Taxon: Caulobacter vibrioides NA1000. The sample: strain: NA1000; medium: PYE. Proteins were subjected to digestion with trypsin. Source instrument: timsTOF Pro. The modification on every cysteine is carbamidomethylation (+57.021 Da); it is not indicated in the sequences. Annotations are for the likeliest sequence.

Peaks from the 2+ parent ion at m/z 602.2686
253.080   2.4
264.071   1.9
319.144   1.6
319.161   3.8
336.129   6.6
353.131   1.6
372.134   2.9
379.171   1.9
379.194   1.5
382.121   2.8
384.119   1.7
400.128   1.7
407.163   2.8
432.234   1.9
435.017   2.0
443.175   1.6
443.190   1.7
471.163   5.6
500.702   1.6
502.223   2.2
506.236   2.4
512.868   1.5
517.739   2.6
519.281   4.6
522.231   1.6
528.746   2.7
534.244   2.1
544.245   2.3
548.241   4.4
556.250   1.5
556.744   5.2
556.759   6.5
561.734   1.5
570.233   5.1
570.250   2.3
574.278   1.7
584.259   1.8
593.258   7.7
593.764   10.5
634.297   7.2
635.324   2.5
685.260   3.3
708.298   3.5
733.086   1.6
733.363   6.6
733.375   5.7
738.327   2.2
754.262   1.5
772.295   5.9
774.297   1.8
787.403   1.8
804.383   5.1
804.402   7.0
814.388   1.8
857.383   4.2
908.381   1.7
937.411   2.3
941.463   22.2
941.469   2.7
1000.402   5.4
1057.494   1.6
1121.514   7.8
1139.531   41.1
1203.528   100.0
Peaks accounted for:
  319.161 y3
  336.129 b3-CH4SO
  372.134 a3
  382.121 b3-H2O
  400.128 b3
  443.190 b8 2+
  471.163 b4
  500.702 b9 2+
  506.236 b5-CH4SO
  519.281 y5
  528.746 y10 2+
  570.233 b5
  593.258 prec-H2O 2+
  593.764 prec-NH3 2+
  634.297 y6
  685.260 b6
  708.298 b7-CH4SO
  733.375 y7
  772.295 b7
  804.402 y8
  941.469 y9
  1000.402 b9
  1203.528 prec
Sequence: M[Oxidation]DHAVDSLDGK, probability 99%
Modifications: oxidation on M1
Chemical formula: C48H78N14O20S
Monoisotopic mass: 1202.5238 Da
Share of listed intensity explained: 55%
Backbone bonds with an ion: 9 of 10
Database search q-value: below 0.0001
From protein: Isoleucine--tRNA ligase (ileS, Q9AAA5)
Neutral mass: 1202.523 Da